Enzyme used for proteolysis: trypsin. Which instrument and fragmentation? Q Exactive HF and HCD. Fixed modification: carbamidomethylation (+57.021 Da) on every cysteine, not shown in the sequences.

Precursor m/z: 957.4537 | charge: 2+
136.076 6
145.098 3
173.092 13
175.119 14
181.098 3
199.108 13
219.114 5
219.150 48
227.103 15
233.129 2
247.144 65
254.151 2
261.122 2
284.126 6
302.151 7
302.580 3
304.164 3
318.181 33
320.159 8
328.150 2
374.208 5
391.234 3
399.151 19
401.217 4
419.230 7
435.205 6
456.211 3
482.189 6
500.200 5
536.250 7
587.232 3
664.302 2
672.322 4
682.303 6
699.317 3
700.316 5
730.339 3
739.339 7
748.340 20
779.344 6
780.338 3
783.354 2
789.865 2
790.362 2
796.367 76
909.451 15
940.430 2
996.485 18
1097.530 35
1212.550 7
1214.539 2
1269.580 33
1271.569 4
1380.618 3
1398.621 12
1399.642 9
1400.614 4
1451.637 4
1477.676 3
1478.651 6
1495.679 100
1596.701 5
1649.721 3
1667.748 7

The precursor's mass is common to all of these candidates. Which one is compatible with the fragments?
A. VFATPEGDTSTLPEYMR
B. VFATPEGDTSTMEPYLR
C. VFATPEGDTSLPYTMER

C, that is, VFATPEGDTSLPYTMER.

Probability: 0.99
Ions assigned: {"imm Y": 136.08, "internal-AT-CO": 145.10, "internal-AT": 173.09, "y1": 175.12, "internal-TP-H2O": 181.10, "internal-TP": 199.11, "internal-FA": 219.11, "a2": 219.15, "internal-PE": 227.10, "internal-PY-CO": 233.13, "b2": 247.14, "internal-PY": 261.12, "internal-PEG": 284.13, "internal-FAT-H2O": 302.15, "y2": 304.16, "b3": 318.18, "internal-FAT": 320.16, "internal-TPE": 328.15, "internal-LPY": 374.21, "a4": 391.23, "internal-PEGD": 399.15, "b4-H2O": 401.22, "b4": 419.23, "y3": 435.21, "internal-PEGDT": 500.20, "y4": 536.25, "internal-PEGDTS": 587.23, "y5": 699.32, "y13-H2O²⁺": 739.34, "y13²⁺": 748.34, "y6-NH3": 779.34, "y14-H2O²⁺": 789.87, "y14-NH3²⁺": 790.36, "y6": 796.37, "y7": 909.45, "y8": 996.49, "y9": 1097.53, "y10": 1212.55, "y11": 1269.58, "y12-H2O": 1380.62, "y12": 1398.62, "y13-H2O": 1477.68, "y13-NH3": 1478.65, "y13": 1495.68, "y14": 1596.70, "y15": 1667.75}